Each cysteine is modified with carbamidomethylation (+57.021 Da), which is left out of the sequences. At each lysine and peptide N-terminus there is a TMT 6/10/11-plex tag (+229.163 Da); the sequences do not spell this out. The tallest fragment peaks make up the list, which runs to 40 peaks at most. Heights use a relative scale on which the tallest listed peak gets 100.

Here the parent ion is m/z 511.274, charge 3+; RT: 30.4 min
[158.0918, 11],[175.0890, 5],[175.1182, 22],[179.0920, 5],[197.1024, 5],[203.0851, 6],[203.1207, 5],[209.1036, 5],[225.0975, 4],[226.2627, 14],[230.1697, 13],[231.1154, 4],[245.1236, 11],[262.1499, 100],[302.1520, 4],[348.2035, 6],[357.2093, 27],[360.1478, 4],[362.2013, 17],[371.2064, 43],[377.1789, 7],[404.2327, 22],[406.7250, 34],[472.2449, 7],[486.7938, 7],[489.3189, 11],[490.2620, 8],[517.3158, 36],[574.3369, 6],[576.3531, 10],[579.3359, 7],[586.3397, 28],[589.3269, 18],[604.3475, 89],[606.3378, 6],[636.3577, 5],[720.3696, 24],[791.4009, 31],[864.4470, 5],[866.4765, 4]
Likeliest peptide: SSLSHAMVIDSR
ID confidence: high, 99%
Other possibilities: none close
Calculated mass: 1530.8027 Da | Matched intensity: 87% | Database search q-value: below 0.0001 | Source protein: Sorting and assembly machinery component 50 homolog (SAMM50, Q9Y512) | Residues: 256-267 | Species: Homo sapiens | Measured neutral mass: 1530.800 Da
Fragment matches: 175.12 y1 +R, 262.15 y2 +S, 377.18 y3 +D, 490.26 y4 +I, 589.33 y5 +V, 720.37 y6 +M, 791.40 y7 +A, 404.23 b2 +SS, 517.32 b3 +L, 604.35 b4 +S, 371.21 b5++ +H, 406.73 b6++ +A, 472.24 b7++ +M, 158.09 y1-NH3, 245.12 y2-NH3, 360.15 y3-NH3, 586.34 b4-H2O, 362.20 b5-H2O++, 489.32 a3, 576.35 a4, 175.09 internal AM-CO, 197.10 internal SH-CO, 203.09 internal AM, 203.12 internal MV-CO, 209.10 internal HA, 225.10 internal SH, 231.12 internal MV, 302.15 internal AMV, 230.17 whole tag

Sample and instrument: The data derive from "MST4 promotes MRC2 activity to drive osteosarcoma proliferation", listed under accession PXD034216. Sample species: Homo sapiens. Sample details: strain: SaOS-2; material: osteosarcoma cells; tmt mix: MST4 overexpression and empty vector control, three replicates each. Protein cleavage by trypsin. For these measurements the instrument was Orbitrap Fusion and fragmentation was done by HCD.